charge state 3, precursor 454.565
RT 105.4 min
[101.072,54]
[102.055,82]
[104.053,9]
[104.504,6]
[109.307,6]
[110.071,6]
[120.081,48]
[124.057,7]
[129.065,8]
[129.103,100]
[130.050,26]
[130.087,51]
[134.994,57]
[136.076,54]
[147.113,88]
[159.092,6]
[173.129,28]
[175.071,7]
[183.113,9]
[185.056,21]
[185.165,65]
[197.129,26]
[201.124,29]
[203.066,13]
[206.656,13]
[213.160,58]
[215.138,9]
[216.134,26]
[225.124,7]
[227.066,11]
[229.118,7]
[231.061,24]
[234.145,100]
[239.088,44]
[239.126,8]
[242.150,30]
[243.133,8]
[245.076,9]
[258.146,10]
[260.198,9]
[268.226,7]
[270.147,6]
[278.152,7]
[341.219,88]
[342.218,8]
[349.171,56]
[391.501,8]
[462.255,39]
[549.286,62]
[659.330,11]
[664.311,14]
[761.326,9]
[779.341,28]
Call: VLQLEDDSLDSK
Certainty: 0.99
PTMs: none; Monoisotopic mass: 1360.6722 Da; Source protein: WD repeat-containing protein 44 (WDR44, Q5JSH3); Protein positions: 74-85; Precursor neutral mass: 1360.673 Da; Order not shown by the fragments: V1-L2, L4-E5
Matched peaks:
- y1-H2O, 129.10
- y2, 234.15
- b3, 341.22
- y1, 147.11
- imm. E, 102.06
- a2, 185.17
- y5, 549.29
- b2, 213.16
- y3, 349.17
- imm. Q, 101.07
- y1-NH3, 130.09
- y4, 462.26
- int LQ, 242.15
- int SL, 201.12
- y7, 779.34
- int SL-CO, 173.13
- y2-H2O, 216.13
- int DD, 231.06
- int DS-H2O, 185.06
- y6, 664.31
- int DS, 203.07
- int ED-H2O, 227.07
- int SL-H2O, 183.11
- y7-H2O, 761.33
- int LE-CO, 215.14
- int ED, 245.08
- int LE, 243.13
- int DS-CO, 175.07
- int LD, 229.12
- int LE-H2O, 225.12

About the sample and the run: The sample analysed here came from Homo sapiens. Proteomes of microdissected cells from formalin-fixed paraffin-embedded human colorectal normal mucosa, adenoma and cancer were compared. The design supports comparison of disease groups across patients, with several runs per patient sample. Sample details: material: colorectal tissue, microdissected cells (FFPE); clinical group: adenoma. Proteins were proteolysed with trypsin. Precursors were fragmented using HCD.